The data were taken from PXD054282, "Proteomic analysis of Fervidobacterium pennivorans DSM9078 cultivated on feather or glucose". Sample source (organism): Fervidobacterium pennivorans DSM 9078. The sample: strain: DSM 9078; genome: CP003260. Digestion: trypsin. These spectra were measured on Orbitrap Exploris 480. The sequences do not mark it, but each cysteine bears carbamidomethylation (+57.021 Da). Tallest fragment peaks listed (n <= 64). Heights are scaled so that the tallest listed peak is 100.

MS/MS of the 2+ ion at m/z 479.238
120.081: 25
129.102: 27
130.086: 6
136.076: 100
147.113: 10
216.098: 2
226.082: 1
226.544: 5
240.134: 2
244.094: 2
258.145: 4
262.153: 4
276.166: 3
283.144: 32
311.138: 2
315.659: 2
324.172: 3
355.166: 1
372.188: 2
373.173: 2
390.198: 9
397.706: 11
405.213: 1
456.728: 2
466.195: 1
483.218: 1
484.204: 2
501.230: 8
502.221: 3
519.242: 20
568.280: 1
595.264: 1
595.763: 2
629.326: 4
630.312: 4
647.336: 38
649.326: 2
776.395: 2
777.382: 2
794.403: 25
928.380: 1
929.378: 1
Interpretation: YFKENEK
Confidence: 99%
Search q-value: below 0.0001; Source protein: ABC-type dipeptide transport system, periplasmic component (Ferpe_1837, H9UEE5); Location: 282-288; Neutral mass: 956.461 Da; Stretches of unproven order: N5-E6
Fragment ions: 147.113 (y1), 390.198 (y3), 519.242 (y4), 647.336 (y5), 324.172 (y5(2+)), 794.403 (y6), 397.706 (y6(2+)), 311.138 (b2), 568.280 (b4), 129.102 (y1-H2O), 130.086 (y1-NH3), 258.145 (y2-H2O), 372.188 (y3-H2O), 373.173 (y3-NH3), 501.230 (y4-H2O), 629.326 (y5-H2O), 630.312 (y5-NH3), 315.659 (y5-NH3(2+)), 776.395 (y6-H2O), 777.382 (y6-NH3), 283.144 (a2), 216.098 (internal EN-CO), 226.082 (internal EN-H2O), 244.094 (internal EN), 405.213 (internal FKE), 120.081 (imm. F), 136.076 (imm. Y)